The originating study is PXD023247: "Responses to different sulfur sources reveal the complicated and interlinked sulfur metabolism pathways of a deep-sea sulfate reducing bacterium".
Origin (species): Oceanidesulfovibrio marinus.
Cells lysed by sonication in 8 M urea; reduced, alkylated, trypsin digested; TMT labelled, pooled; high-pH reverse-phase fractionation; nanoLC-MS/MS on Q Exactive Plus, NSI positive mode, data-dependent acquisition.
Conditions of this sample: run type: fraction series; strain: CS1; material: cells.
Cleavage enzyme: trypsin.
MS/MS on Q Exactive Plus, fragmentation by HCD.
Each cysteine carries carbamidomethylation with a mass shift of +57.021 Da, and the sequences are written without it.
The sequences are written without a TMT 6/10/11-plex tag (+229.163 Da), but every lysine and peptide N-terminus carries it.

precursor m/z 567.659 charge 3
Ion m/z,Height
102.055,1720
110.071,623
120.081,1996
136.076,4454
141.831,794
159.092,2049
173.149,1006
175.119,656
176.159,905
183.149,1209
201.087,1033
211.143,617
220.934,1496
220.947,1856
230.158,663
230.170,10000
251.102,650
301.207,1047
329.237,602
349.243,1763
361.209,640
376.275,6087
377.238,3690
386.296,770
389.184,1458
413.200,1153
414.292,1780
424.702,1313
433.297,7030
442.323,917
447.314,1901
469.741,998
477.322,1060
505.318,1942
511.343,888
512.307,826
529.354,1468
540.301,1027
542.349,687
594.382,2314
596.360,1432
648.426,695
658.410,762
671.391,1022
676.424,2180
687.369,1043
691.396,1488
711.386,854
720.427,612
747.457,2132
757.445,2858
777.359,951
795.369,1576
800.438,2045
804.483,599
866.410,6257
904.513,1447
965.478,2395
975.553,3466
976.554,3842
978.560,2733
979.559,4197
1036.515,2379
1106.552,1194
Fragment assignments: 376.275 y1 +K | 505.318 y2 +E | 691.396 y3 +W | 804.483 y4 +L | 301.207 b1 +A | 414.292 b2 +L | 542.349 b3 +Q | 671.391 b4 +E | 800.438 b5 +E | 386.296 a2 | 102.055 imm. E | 159.092 imm. W | 230.170 intact tag
Interpretation: ALQEEPLWEK
Conf.: 99%
PTMs: only the fixed ones | Calculated mass: 1699.9551 Da | Share of listed intensity explained: 26% | Bonds covered: 9 of 9 | Protein: Glycosyltransferase family 2 protein (E8L03_13945, A0ABX6NI99) | Neutral mass: 1699.955 Da | Residues whose order the peaks leave open: none